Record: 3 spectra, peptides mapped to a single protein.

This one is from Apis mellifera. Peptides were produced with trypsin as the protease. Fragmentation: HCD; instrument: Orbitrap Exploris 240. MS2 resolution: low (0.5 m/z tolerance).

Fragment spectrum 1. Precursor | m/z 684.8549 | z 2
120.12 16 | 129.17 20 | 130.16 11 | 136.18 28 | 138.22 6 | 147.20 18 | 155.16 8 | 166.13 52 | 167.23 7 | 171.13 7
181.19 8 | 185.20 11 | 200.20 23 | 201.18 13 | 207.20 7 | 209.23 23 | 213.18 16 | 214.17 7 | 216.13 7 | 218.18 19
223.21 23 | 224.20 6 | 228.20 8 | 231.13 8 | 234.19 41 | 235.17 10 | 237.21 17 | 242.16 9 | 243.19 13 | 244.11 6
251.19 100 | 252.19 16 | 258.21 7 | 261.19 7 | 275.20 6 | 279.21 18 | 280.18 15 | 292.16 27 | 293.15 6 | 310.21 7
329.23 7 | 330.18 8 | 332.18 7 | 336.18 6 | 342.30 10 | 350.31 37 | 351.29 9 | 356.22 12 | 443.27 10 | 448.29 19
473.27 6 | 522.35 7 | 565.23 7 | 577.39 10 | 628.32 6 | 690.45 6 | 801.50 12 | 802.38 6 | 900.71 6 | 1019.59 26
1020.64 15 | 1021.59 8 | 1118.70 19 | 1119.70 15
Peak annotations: y1 +K 147.20, y2 +A 218.18, y4 +TE 448.29, y5 +E 577.39, y6 +L 690.45, y9 +AEE 1019.59, y10 +V 1118.70, y11²⁺ +H 628.32, b2 +IH 251.19, b3 +V 350.31, y1-H2O 129.17, y2-H2O 200.20, y3-H2O 329.23, y3-NH3 330.18, y7-H2O 801.50, b3-H2O 332.18, a2 223.21, a5 522.35, b3 13C 351.29, y9 13C 1020.64, y10 13C 1119.70
Suggested sequence: IHVAEELETEAK
Confidence: 0.99
Competing matches: none found

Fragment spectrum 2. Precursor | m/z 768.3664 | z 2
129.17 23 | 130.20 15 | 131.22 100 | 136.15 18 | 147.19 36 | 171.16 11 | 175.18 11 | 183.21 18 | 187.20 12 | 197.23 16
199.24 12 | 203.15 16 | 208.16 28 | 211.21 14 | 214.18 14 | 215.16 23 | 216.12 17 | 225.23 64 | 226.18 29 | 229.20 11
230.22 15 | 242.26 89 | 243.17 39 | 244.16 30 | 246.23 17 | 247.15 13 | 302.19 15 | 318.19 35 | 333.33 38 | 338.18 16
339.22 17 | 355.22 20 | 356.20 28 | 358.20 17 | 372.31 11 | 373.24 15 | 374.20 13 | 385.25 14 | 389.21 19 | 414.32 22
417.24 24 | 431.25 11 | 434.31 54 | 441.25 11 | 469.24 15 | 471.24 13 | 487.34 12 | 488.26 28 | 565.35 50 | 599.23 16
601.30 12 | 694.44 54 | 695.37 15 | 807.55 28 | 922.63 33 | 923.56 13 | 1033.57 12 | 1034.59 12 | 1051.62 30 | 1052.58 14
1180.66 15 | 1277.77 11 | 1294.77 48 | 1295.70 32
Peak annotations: y1 +K 147.19, y2 +V 246.23, y3 +S 333.33, y4 +T 434.31, y5 +M 565.35, y6 +E 694.44, y7 +I 807.55, y8 +D 922.63, y9 +E 1051.62, y10 +E 1180.66, y11 +N 1294.77, b2 +LQ 242.26, b3 +N 356.20, y1-H2O 129.17, y2-NH3 229.20, y9-H2O 1033.57, y9-NH3 1034.59, b2-NH3 225.23, b3-NH3 339.22, a2 214.18, y6 13C 695.37, y8 13C 923.56, y9 13C 1052.58, y11 13C 1295.70
Suggested sequence: LQNEEDIEMTSVK
Confidence: 0.99
Competing matches: none found

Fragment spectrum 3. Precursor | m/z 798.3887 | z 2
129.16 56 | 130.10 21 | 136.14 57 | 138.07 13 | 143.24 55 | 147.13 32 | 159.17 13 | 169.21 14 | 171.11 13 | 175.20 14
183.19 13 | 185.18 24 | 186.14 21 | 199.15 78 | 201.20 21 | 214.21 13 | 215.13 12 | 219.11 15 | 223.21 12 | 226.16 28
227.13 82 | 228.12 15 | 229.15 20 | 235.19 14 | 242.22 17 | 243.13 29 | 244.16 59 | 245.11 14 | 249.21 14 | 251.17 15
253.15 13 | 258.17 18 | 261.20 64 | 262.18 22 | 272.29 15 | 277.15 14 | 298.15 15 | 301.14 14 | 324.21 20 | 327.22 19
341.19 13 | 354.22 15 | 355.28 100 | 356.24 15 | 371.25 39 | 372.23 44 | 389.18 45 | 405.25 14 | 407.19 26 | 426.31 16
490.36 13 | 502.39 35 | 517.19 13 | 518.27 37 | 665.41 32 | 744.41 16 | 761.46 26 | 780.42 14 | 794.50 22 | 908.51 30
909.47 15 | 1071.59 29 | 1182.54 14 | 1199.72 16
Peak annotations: y1 +K 147.13, y2 +N 261.20, y3 +Q 389.18, y4 +L 502.39, y5 +Y 665.41, y6 +E 794.50, y7 +N 908.51, y8 +Y 1071.59, y9 +Q 1199.72, b2 +GI 171.11, y1-H2O 129.16, y2-H2O 243.13, y2-NH3 244.16, y3-H2O 371.25, y3-NH3 372.23, a2 143.24, imm. Y 136.14, y7 13C 909.47
Suggested sequence: GIPEQYNEYLQNK
Confidence: 0.99
Competing matches: none found

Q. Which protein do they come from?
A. Nucleolar protein 16 (552214, A0A7M7RAQ6).

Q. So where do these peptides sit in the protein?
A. LQNEEDIEMTSVK (90-102), IHVAEELETEAK (103-114), GIPEQYNEYLQNK (169-181).

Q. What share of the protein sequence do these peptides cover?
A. 38 of 183 residues (21%).